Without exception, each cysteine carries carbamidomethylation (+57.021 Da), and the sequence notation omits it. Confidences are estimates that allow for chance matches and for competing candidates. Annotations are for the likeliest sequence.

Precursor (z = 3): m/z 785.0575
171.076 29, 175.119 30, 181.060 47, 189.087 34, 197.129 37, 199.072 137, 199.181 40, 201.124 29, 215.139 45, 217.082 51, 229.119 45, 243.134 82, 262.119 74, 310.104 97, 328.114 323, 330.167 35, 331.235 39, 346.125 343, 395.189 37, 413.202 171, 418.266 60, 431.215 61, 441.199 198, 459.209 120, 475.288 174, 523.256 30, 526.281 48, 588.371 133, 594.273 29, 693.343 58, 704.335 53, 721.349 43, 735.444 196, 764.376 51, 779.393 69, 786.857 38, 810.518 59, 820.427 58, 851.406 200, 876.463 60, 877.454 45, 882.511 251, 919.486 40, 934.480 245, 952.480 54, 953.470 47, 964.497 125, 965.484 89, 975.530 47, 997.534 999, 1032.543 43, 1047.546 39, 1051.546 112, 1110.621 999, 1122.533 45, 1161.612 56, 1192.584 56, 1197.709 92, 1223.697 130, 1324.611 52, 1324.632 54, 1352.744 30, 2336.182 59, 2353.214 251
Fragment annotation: [(594.273, "y5"), (693.343, "y6"), (764.376, "y7"), (877.454, "y8"), (934.480, "y9"), (1161.612, "y12"), (229.119, "b2"), (1192.584, "b12"), (201.124, "a2"), (779.393, "p-NH3+++")]
Matches:
* VEAGSTCAVFGLGAVGLAVVMGCK (90%)
Monoisotopic mass: 2352.1640 Da | Error: -5.7 ppm | Explained intensity: 9% | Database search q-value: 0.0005 | Source protein: S-(hydroxymethyl)glutathione dehydrogenase (adh5, Q6NXA6) | Protein's organism: Danio rerio | Observed mass: 2352.151 Da | Residues the ladder does not order: V1-E2, A3-L12, G13-V15, V20-K24

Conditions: The material is from Danio rerio. Conditions of this sample: material: regenerating mandible tissue. Digestion of the proteins employed trypsin. The data come from Q Exactive HF. Processing: isotope clusters collapsed and converted to charge 1; other peaks left as measured.